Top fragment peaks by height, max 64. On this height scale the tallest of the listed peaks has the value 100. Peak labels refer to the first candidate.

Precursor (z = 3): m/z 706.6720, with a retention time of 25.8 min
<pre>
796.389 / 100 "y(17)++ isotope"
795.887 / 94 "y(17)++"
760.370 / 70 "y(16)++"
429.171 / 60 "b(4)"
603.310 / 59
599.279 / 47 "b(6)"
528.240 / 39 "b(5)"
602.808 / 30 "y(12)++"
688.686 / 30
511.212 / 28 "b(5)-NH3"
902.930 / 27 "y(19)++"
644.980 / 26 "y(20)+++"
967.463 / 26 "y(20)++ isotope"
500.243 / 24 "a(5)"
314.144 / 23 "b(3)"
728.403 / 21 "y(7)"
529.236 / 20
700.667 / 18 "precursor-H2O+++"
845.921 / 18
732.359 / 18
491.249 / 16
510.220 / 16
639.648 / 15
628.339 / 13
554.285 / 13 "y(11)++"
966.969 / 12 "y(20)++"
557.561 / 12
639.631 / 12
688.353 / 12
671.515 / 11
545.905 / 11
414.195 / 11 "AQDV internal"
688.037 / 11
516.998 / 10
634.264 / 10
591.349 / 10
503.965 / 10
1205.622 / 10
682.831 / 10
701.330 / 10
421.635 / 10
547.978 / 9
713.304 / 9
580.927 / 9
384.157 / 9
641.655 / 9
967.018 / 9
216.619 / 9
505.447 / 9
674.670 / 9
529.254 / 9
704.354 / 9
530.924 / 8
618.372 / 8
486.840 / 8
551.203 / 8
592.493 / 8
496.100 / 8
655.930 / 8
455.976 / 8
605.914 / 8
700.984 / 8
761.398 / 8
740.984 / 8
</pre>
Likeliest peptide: (+57.02)-GAQDVAGGSNPGAHNPSANLAR
Estimated probability: 40%
Could also be: none of these, 60%
Precursor neutral mass: 2116.994 Da

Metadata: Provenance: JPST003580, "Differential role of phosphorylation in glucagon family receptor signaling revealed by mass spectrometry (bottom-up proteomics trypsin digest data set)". This sample is of Homo sapiens origin. Sample conditions: strain: FreeStyle 293-F; material: cells; treatment: biotinylated GCGR agonist; dose: 1 µM; time: 10 min. The protease here was trypsin.